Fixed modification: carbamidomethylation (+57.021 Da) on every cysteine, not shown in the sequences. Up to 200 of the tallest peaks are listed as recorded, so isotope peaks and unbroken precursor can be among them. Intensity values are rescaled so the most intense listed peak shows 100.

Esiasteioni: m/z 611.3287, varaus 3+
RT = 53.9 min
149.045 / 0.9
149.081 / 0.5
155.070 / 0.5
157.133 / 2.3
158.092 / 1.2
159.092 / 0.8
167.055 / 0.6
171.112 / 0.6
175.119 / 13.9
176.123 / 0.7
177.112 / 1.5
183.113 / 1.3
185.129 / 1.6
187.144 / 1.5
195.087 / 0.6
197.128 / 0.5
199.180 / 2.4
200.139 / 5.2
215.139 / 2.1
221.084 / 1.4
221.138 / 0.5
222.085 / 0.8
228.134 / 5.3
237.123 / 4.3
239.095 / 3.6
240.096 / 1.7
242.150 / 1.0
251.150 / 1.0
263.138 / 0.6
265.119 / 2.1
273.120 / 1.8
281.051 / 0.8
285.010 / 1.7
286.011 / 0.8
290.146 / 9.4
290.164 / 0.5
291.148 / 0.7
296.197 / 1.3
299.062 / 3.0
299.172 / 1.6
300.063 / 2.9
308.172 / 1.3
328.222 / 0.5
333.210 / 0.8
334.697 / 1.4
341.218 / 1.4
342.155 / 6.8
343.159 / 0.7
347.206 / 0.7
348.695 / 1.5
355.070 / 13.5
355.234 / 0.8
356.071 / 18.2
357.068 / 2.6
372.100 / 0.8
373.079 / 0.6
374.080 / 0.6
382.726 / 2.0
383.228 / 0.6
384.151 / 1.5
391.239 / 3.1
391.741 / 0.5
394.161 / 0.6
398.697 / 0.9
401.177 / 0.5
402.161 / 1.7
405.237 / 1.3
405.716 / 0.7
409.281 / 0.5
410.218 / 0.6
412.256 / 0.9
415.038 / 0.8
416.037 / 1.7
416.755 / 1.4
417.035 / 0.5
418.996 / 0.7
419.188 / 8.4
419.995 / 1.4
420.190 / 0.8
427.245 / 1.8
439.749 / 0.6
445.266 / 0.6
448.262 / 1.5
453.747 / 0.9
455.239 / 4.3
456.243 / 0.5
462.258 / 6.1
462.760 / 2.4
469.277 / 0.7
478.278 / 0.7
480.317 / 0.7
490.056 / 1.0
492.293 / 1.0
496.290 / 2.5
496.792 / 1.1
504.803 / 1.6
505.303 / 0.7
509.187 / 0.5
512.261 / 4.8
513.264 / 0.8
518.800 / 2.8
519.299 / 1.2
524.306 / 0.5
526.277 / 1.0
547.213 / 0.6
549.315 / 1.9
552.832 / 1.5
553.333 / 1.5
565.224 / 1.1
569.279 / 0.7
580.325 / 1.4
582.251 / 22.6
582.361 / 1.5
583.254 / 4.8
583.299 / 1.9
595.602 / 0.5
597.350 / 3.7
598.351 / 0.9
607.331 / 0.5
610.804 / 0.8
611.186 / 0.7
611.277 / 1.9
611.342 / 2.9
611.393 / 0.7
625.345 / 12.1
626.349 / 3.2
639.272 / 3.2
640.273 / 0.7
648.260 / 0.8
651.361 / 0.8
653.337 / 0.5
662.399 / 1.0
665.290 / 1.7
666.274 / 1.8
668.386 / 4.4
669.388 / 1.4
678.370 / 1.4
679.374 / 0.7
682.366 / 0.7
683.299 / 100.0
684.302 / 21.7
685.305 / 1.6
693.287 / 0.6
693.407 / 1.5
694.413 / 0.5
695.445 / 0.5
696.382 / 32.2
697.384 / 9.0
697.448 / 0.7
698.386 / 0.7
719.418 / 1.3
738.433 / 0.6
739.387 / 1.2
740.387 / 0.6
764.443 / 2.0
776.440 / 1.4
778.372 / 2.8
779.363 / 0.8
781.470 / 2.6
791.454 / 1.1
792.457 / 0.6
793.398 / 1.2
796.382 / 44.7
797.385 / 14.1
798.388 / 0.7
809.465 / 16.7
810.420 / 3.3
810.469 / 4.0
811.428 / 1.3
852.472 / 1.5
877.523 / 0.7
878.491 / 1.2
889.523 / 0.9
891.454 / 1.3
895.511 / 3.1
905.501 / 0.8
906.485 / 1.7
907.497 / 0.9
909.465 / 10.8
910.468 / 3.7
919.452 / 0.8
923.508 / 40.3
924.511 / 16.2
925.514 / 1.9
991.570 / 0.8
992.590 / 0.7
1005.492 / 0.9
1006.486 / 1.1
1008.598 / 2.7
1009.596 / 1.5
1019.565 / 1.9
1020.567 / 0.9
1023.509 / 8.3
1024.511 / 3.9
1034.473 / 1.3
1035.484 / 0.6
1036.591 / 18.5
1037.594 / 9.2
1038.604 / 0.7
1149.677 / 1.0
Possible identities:
  FGHLGIAINLITYEDR - 0.99
PTMs: none; Formula: C84H130N22O24; Theoretical neutral mass: 1830.9628 Da; Bonds covered: 13 of 15; Organism: Drosophila melanogaster; Precursor neutral mass: 1830.964 Da; Stretches of unproven order: F1-H3
Fragment annotation:
mz,ion
157.133,internal-IA-CO
158.092,y1-NH3
171.112,internal-LG
175.119,y1
176.123,y1 isotope
185.129,internal-IA
187.144,internal-IT-CO
195.087,internal-GH
197.128,internal-IT-H2O
200.139,internal-IN-CO
215.139,internal-IT
228.134,internal-IN
237.123,internal-TY-CO
242.150,internal-GIA
251.150,internal-HL
265.119,internal-TY
273.120,y2-NH3
290.146,y2
291.148,y2 isotope
299.172,internal-AIN
308.172,internal-GHL
328.222,internal-LIT
341.218,internal-INL
342.155,b3
343.159,b3 isotope
348.695,b7++
355.234,internal-LGIA
394.161,internal-TYE
398.697,y6++
401.177,y3-H2O
402.161,y3-NH3
405.237,b8++
412.256,internal-IAIN
419.188,y3
420.190,y3 isotope
427.245,a4
453.747,b9-NH3++
455.239,b4
456.243,b4 isotope
462.258,b9++
462.760,b9++ isotope
509.187,internal-TYED
512.261,b5
513.264,b5 isotope
518.800,b10++
519.299,b10++ isotope
565.224,y4-NH3
582.251,y4
583.254,y4 isotope
597.350,a6
598.351,a6 isotope
607.331,b6-H2O
625.345,b6
626.349,b6 isotope
665.290,y5-H2O
666.274,y5-NH3
668.386,a7
669.388,a7 isotope
678.370,b7-H2O
679.374,b7-H2O isotope
683.299,y5
684.302,y5 isotope
685.305,y5 2nd isotope
696.382,b7
697.384,b7 isotope
698.386,b7 2nd isotope
778.372,y6-H2O
779.363,y6-NH3
781.470,a8
791.454,b8-H2O
792.457,b8-H2O isotope
796.382,y6
797.385,y6 isotope
798.388,y6 2nd isotope
809.465,b8
810.469,b8 isotope
891.454,y7-H2O
895.511,a9
905.501,b9-H2O
906.485,b9-NH3
909.465,y7
910.468,y7 isotope
923.508,b9
924.511,b9 isotope
925.514,b9 2nd isotope
1005.492,y8-H2O
1006.486,y8-NH3
1008.598,a10
1009.596,a10 isotope
1019.565,b10-NH3
1020.567,b10-NH3 isotope
1023.509,y8
1024.511,y8 isotope
1036.591,b10
1037.594,b10 isotope
1038.604,b10 2nd isotope
1149.677,b11

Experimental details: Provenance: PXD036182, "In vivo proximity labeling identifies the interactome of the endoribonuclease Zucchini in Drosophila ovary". The sample is from Drosophila melanogaster. Sample details: material: ovary; extract: streptavidin-enriched biotinylated peptides. The digest was prepared with trypsin. Instrument: Orbitrap Eclipse, HCD.